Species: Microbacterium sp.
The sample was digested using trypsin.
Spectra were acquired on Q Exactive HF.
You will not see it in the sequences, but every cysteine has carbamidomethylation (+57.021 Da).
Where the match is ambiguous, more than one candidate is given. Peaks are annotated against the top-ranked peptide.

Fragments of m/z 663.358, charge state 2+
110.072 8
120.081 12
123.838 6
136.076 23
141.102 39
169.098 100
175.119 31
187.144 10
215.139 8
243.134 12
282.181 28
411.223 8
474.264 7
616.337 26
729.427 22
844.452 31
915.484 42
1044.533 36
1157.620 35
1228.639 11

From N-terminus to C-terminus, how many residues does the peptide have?
Peptide length = 13 residues.

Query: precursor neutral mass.
1324.701 Da; that is (m/z − 1.00728) times 2.

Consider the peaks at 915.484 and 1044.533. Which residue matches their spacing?
The gap amounts to 129.049; the matching residue is glutamate (E) at residue mass 129.043.

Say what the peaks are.
175.119 is y1 +R; 474.264 is y4 +VAE; 616.337 is y6 +AA; 729.427 is y7 +I; 844.452 is y8 +D; 915.484 is y9 +A; 1044.533 is y10 +E; 1157.620 is y11 +L; 1228.639 is y12 +A; 169.098 is b2 +PA; 282.181 is b3 +L; 411.223 is b4 +E; 141.102 is a2; 215.139 is LE-28 internal; 243.134 is LE internal

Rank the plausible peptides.
PALEADIAAVAER [99%]

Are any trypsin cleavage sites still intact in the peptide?
It has none.

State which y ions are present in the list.
y1, y4, y6, y7, y8, y9, y10, y11 and y12.